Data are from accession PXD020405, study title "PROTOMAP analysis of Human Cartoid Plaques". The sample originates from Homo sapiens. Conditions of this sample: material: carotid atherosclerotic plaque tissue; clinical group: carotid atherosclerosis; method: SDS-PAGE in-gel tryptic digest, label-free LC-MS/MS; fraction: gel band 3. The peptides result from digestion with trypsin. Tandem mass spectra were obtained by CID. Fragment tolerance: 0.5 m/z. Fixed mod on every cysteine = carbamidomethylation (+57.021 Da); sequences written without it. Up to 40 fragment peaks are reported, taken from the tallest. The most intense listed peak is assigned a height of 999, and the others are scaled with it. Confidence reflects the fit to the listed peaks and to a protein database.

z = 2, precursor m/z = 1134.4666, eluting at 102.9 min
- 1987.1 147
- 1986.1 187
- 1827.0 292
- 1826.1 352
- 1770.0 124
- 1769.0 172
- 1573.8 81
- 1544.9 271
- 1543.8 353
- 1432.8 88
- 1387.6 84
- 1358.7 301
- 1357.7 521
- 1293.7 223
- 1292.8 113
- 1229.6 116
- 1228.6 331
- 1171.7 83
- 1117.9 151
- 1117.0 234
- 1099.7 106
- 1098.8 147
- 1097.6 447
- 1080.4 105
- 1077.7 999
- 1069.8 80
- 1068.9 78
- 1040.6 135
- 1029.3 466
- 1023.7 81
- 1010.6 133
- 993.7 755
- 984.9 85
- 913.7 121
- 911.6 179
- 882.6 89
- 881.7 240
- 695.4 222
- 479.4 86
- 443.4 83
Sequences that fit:
1) NPACGPQWEMSEWSECTAK: 99%
PTMs: only the fixed ones | Molecular formula: C95H138N26O33S3 | Theoretical neutral mass: 2266.9082 Da | Intensity explained: 87% | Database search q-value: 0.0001 | Protein's organism: Homo sapiens | Neutral mass: 2266.919 Da | Order taken from the database: P6-Q7, S14-E15, C16-K19
What each peak is: 479.4 y4; 695.4 y6; 881.7 y7; 1010.6 y8; 1097.6 y9; 1228.6 y10; 1357.7 y11; 1543.8 y12; 1769.0 y14; 1826.1 y15; 913.7 y15++; 1986.1 y16; 993.7 y16++; 1029.3 y17++; 1077.7 y18++; 443.4 b4; 911.6 b8; 1040.6 b9; 1171.7 b10; 1387.6 b12; 1573.8 b13; 1068.9 y18-H2O++; 1023.7 b9-NH3; 882.6 y7 isotope; 1098.8 y9 isotope; 1229.6 y10 isotope; 1358.7 y11 isotope; 1544.9 y12 isotope; 1770.0 y14 isotope; 1827.0 y15 isotope; 1987.1 y16 isotope